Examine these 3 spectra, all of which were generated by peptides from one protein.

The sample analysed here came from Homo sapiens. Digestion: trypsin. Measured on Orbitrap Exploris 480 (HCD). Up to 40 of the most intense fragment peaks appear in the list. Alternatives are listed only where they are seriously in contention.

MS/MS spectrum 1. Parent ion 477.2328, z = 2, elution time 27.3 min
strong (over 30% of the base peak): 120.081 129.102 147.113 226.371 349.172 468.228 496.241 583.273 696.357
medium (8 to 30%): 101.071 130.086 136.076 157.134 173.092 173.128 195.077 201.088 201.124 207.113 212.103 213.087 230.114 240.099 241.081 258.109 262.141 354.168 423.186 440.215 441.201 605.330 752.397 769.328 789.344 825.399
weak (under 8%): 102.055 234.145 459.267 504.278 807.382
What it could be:
  QELSFSDK - very high, 99%
Interpreted peaks:
147.113 y1 +K
262.141 y2 +D
349.172 y3 +S
496.241 y4 +F
583.273 y5 +S
696.357 y6 +L
825.399 y7 +E
258.109 b2 +QE
129.102 y1-18
130.086 y1-17
807.382 y7-18
240.099 b2-18
241.081 b2-17
354.168 b3-17
440.215 b4-18
441.201 b4-17
789.344 b7-18
101.071 a1
230.114 a2
468.228 parent-18(2+)
173.128 internal LS-28
201.124 internal LS
102.055 imm E
120.081 imm F

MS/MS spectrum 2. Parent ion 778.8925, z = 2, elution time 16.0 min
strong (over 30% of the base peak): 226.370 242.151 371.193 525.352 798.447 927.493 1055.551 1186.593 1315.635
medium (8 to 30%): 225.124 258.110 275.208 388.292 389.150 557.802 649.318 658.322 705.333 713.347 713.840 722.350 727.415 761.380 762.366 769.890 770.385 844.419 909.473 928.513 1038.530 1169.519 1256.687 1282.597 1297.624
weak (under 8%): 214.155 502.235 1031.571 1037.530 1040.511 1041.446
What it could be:
  IQEMQEASDHLKK - very high, 99%
Interpreted peaks:
275.208 y2 +KK
388.292 y3 +L
525.352 y4 +H
727.415 y6 +SD
798.447 y7 +A
927.493 y8 +E
1055.551 y9 +Q
1186.593 y10 +M
1315.635 y11 +E
658.322 y11(2+)
722.350 y12(2+) +Q
242.151 b2 +IQ
371.193 b3 +E
502.235 b4 +M
909.473 y8-18
1038.530 y9-17
1297.624 y11-18
649.318 y11-18(2+)
713.347 y12-18(2+)
713.840 y12-17(2+)
225.124 b2-17
214.155 a2
769.890 parent-18(2+)
770.385 parent-17(2+)
258.110 internal QE
389.150 internal QEM

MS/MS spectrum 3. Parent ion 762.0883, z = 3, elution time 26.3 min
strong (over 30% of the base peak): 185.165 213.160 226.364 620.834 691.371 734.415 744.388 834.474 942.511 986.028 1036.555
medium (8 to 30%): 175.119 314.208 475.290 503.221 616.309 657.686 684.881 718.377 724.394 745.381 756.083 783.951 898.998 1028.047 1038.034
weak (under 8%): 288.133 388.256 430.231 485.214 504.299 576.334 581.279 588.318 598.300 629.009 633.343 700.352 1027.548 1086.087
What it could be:
  IVTSSETVVKPMTRPQAVNAR - very high, 99%
Interpreted peaks:
175.119 y1 +R
620.834 y11(2+)
684.881 y12(2+) +K
734.415 y13(2+) +V
783.951 y14(2+) +V
834.474 y15(2+) +T
898.998 y16(2+) +E
942.511 y17(2+) +S
986.028 y18(2+) +S
657.686 y18(3+)
1036.555 y19(2+) +T
691.371 y19(3+)
1086.087 y20(2+) +V
724.394 y20(3+)
213.160 b2 +IV
314.208 b3 +T
1028.047 y19-17(2+)
700.352 b7-18
185.165 a2
756.083 parent-18(3+)

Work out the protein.
Unconventional myosin-Vc (MYO5C, Q9NQX4).